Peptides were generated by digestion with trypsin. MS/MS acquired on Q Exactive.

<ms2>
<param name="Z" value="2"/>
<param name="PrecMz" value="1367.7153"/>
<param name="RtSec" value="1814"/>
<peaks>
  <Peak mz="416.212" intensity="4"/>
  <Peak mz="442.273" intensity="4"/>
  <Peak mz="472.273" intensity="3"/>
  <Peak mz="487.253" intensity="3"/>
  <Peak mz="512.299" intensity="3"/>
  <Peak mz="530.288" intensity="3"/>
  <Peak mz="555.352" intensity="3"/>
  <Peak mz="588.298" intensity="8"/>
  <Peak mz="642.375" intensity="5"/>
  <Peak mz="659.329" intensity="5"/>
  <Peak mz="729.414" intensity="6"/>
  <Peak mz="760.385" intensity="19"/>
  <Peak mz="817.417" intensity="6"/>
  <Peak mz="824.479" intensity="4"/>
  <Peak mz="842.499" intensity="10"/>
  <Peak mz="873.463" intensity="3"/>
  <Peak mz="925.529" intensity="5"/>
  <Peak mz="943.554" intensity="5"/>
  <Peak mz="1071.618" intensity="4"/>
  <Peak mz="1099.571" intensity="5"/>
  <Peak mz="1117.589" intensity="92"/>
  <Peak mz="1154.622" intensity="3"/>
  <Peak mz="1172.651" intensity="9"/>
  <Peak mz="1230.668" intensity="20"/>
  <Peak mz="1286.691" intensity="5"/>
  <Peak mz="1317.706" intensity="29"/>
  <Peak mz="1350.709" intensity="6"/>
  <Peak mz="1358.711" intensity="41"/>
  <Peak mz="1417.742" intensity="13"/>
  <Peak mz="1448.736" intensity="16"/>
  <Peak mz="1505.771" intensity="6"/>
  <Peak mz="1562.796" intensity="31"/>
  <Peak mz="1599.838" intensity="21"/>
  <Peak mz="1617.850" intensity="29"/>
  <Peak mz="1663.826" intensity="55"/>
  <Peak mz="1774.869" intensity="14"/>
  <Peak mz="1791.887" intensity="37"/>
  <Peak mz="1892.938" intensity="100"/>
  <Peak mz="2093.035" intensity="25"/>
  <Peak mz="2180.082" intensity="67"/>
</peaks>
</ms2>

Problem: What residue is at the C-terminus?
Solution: It is lysine (K).

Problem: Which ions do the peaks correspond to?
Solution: y4+ (416.212), b4+ (442.273), y5+ (487.253), b5+ (555.352), y6+ (588.298), b6+ (642.375), y7+ (659.329), b7+ (729.414), y8+ (760.385), b8-H2O+ (824.479), b8+ (842.499), y9+ (873.463), b9-H2O+ (925.529), b9+ (943.554), b10+ (1071.618), y11-H2O+ (1099.571), y11+ (1117.589), b11-H2O+ (1154.622), b11+ (1172.651), y12+ (1230.668), b12+ (1286.691), y13+ (1317.706), parent-H2O++ (1358.711), b13+ (1417.742), y14+ (1448.736), y15+ (1562.796), b15-H2O+ (1599.838), b15+ (1617.850), y16+ (1663.826), y17-NH3+ (1774.869), y17+ (1791.887), y18+ (1892.938), y20+ (2093.035), y21+ (2180.082)

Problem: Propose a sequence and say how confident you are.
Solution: AKIELSSLTQTNMSLPFITATADGPK, probability 0.99

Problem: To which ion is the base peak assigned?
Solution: m/z: 1892.938 | Ion: y18+ | Description: the last 18 residues (TQTNMSLPFITATADGPK), charge 1+

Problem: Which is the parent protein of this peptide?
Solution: Heat shock 70 kDa protein 7, chloroplastic (HSP70-7, Q9LTX9), residues 340 to 365 (shared; other genes: 4).